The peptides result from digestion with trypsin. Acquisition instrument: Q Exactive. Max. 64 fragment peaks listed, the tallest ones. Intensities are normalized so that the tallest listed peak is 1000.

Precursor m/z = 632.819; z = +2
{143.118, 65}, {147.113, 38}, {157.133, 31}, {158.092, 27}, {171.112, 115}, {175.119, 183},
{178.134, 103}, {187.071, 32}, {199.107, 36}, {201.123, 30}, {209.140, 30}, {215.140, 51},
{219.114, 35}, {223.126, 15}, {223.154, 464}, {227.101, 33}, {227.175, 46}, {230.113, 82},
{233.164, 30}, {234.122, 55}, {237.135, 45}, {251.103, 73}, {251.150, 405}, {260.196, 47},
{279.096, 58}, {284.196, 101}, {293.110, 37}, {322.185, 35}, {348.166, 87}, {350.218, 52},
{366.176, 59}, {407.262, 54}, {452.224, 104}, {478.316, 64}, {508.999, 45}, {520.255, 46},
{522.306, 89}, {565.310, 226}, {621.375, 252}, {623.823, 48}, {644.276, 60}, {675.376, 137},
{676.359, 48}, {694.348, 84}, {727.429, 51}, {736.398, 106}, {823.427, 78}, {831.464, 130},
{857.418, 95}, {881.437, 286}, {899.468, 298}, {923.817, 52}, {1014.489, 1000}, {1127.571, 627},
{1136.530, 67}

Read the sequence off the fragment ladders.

The precursor appears at m/z 632.819 with charge 2+; its neutral mass is 1263.623 Da.

Beginning at water plus a proton (19.018), read the y ions from the C-terminus:
y1 175.119: +156.101 = R
y(n) 522.306: +347.187 = an open gap
y(n) 621.375: +99.069 = V
y(n) 736.398: +115.023 = D
y(n) 899.468: +163.070 = Y
y(n) 1014.489: +115.021 = D
y(n) 1127.571: +113.082 = L/I
How far from the last y ion to MH+? 137.06 = H

The b series is read from the N-terminus and starts from a proton (1.007):
b2 251.150: +250.143 = possibly H + L/I
b3 366.176: +115.026 = D
b5 644.276: +278.100 = possibly D + Y, or F + M

Reading, N- to C-terminus: HLDYDV[347.187]R (unresolved stretches are given as masses). Each L may be isoleucine.

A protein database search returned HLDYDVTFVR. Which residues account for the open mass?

TFV weighs 347.185, for the gap of 347.187.
The whole peptide comes to 1263.625 Da, against 1263.623 measured.

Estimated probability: 0.99
Peak annotations: 158.092 y1-NH3, 175.119 y1, 201.123 int VT, 223.154 a2, 251.103 int DY-CO, 251.150 b2, 279.096 int DY, 348.166 b3-H2O, 366.176 b3, 522.306 y4, 621.375 y5, 623.823 precursor-H2O++, 644.276 b5, 736.398 y6, 899.468 y7, 1014.489 y8, 1127.571 y9